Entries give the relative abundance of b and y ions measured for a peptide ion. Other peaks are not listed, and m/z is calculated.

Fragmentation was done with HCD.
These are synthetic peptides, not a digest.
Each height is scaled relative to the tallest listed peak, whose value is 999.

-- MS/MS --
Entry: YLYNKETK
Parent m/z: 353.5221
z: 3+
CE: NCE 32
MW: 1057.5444
# Peak m/z	RA	assignment
147.113	450	y1
248.160	739	y2
277.155	230	b2
310.174	100	y5++
377.203	370	y3
391.706	260	y6++
406.203	90	b6++
448.248	120	y7++
505.298	480	y4
619.341	999	y5
782.404	579	y6

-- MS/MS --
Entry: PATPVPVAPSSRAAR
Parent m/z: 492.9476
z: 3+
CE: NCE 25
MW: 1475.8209
# Peak m/z	RA	assignment
169.097	170	b2
270.145	260	b3
466.266	30	b5
506.288	340	y10++
555.823	50	y11++
604.349	999	y12++
654.873	380	y13++
690.391	140	y14++

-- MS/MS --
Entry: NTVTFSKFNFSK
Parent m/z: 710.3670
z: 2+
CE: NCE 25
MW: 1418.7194
# Peak m/z	RA	assignment
147.113	120	y1
216.098	579	b2
234.145	230	y2
315.166	260	b3
381.213	80	y3
416.214	200	b4
495.256	70	y4
502.764	30	y8++
553.287	250	y9++
563.282	20	b5
602.822	619	y10++
637.314	10	b11++
642.325	170	y5
650.314	30	b6
653.346	230	y11++
770.420	110	y6
778.409	20	b7
857.452	370	y7
925.478	40	b8
1004.520	400	y8
1039.521	50	b9
1105.568	999	y9
1186.589	70	b10
1204.636	310	y10
1273.621	50	b11

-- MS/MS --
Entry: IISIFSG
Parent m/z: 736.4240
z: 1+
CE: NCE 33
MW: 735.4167
# Peak m/z	RA	assignment
163.071	45	y2
227.175	671	b2
310.140	373	y3
314.207	999	b3
423.224	30	y4
427.292	89	b4
510.256	30	y5
574.360	30	b5

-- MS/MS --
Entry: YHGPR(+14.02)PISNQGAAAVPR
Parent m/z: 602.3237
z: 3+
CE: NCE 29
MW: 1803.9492
# Peak m/z	RA	assignment
272.172	50	y2
301.130	539	b2
358.151	80	b3
371.240	40	y3
418.232	10	b7++
442.277	110	y4
513.314	190	y5
518.770	50	b9++
542.299	70	y11++
582.799	120	b10++
584.352	110	y6
611.310	110	b11++
625.320	20	b5
641.373	310	y7
646.828	100	b12++
682.347	50	b13++
717.865	20	b14++
724.410	140	y14++
752.921	999	y15++
769.432	50	y8
821.450	10	y16++
835.457	10	b7
922.489	10	b8
970.506	20	y10
1036.532	50	b9

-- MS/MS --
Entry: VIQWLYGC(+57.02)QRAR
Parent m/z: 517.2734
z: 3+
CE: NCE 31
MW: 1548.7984
# Peak m/z	RA	assignment
175.119	30	y1
213.160	90	b2
341.218	50	b3
374.188	90	y6++
455.719	190	y7++
512.261	240	y8++
605.301	649	y9++
669.330	999	y10++
725.872	140	y11++
747.368	10	y6
910.431	20	y7

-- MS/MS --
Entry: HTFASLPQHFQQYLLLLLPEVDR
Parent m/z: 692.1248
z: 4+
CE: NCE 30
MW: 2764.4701
# Peak m/z	RA	assignment
175.119	80	y1
239.114	40	b2
308.158	210	y5++
364.701	40	y6++
389.214	60	y3
474.902	20	b12+++
518.257	60	y4
529.256	50	b13+++
566.951	30	b14+++
604.646	10	b15+++
615.310	999	y5
647.820	40	b11++
657.336	40	b6
711.849	260	b12++
728.394	210	y6
793.381	360	b13++
841.478	200	y7
849.923	599	b14++
882.447	10	b8
906.465	579	b15++
963.007	260	b16++
1019.549	40	b17++
1067.646	30	y9

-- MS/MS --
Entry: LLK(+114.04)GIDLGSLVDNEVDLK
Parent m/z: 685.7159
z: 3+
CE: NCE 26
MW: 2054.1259
# Peak m/z	RA	assignment
147.113	70	y1
227.175	60	b2
260.197	100	y2
359.193	10	y6++
375.224	120	y3
377.727	20	b6++
434.269	30	b7++
462.779	30	b8++
466.240	110	y8++
469.313	80	b3
474.292	60	y4
506.295	80	b9++
522.782	50	y9++
562.837	80	b10++
566.298	30	y10++
603.335	60	y5
612.372	50	b11++
639.419	80	b5
651.351	20	y12++
717.378	170	y6
754.446	120	b6
791.428	40	b14++
832.405	999	y7
867.530	100	b7
898.475	90	b16++
914.986	120	y16++
924.551	110	b8
931.473	909	y8
1011.583	310	b9
1044.557	110	y9
1124.667	210	b10
1131.589	80	y10
1188.611	90	y11

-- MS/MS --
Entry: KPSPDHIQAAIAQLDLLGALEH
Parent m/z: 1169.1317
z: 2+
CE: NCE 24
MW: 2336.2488
# Peak m/z	RA	assignment
525.267	166	b5
526.262	166	y5
752.430	166	y7
970.534	333	b19++
1027.076	333	b20++
1056.558	666	y20++
1091.597	999	b21++

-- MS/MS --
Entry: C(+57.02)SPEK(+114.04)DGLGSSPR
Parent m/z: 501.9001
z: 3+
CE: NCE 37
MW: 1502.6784
# Peak m/z	RA	assignment
175.119	100	y1
248.070	180	b2
272.172	110	y2
345.123	20	b3
359.204	90	y3
446.236	150	y4
474.165	20	b4
503.257	999	y5
616.341	120	y6
628.815	100	y11++
673.363	280	y7
788.390	230	y8
1030.528	100	y9
1159.570	70	y10

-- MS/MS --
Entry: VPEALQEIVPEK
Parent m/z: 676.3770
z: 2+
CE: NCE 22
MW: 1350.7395
# Peak m/z	RA	assignment
147.113	50	y1
197.128	70	b2
276.155	20	y2
326.171	70	b3
373.208	749	y3
397.208	70	b4
472.277	150	y4
510.292	90	b5
578.316	30	y10++
585.361	50	y5
626.843	999	y11++
638.351	60	b6
714.403	90	y6
767.393	60	b7
842.462	140	y7
880.477	180	b8
955.546	90	y8
979.546	380	b9
1026.583	90	y9
1155.626	120	y10
1205.641	20	b11
1252.678	30	y11

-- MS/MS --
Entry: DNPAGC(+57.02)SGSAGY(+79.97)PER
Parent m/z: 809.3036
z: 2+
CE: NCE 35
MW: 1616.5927
# Peak m/z	RA	assignment
175.119	340	y1
230.077	579	b2
327.130	260	b3
401.214	619	y3
455.188	90	b5
615.219	50	b6
694.769	450	y13++
701.265	509	y5
772.303	430	y6
859.335	280	y7
916.356	589	y8
917.342	100	b10
1003.388	809	y9
1163.419	180	y10
1220.440	999	y11
1291.477	300	y12
1388.530	70	y13

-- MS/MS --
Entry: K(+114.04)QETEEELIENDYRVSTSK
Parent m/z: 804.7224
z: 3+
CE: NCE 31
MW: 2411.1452
# Peak m/z	RA	assignment
147.113	100	y1
234.145	120	y2
335.193	50	y3
371.204	230	b2
420.732	210	y7++
422.225	50	y4
494.715	80	b7++
500.246	160	b3
535.267	90	y9++
551.257	40	b8++
599.789	220	y10++
656.331	130	y11++
677.394	60	y6
712.873	140	y12++
730.337	90	b5
777.394	100	y13++
840.457	210	y7
841.915	190	y14++
859.379	90	b6
906.437	120	y15++
955.484	90	y8
956.960	440	y16++
988.422	290	b7
1021.482	999	y17++
1039.487	50	b16++
1069.527	210	y9
1085.511	300	y18++
1101.506	280	b8
1198.570	370	y10
1214.590	70	b9
1311.654	170	y11